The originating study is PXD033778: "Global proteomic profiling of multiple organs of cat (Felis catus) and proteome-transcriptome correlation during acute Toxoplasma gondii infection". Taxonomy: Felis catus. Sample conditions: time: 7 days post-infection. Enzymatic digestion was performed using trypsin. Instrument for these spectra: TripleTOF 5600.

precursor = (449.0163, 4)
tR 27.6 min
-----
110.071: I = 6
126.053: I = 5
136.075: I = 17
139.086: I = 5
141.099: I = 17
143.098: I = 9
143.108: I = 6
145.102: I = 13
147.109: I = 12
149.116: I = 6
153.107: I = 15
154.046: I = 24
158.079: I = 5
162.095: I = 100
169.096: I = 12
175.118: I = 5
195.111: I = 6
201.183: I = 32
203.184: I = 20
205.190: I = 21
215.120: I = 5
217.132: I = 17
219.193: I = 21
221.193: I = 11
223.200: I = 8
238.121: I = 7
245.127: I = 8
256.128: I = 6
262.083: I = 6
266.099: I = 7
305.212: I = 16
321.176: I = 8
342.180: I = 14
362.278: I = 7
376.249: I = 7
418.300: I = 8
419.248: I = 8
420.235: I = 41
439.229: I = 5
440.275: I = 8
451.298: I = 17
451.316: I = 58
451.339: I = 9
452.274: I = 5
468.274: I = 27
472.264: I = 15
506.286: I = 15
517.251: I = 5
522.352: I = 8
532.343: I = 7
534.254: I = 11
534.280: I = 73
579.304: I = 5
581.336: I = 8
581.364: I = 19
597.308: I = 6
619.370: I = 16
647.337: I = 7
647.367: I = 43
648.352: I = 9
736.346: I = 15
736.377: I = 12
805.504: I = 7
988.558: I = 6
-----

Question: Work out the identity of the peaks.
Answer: 451.32 [y1 +K(+304.21)], 805.50 [y5], 420.24 [b1 +(+304.21)-D], 534.28 [b2 +N], 647.37 [b3 +L], 468.27 [y6-NH3²⁺], 517.25 [b2-NH3], 506.29 [a2], 619.37 [a3], 256.13 [internal PAS], 342.18 [internal PPF], 439.23 [internal PPFP], 305.21 [cleaved tag]

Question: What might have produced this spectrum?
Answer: (+304.21)-DNLPPFPASVK(+304.21)
Estimated confidence: high

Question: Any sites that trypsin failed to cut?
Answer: No, none.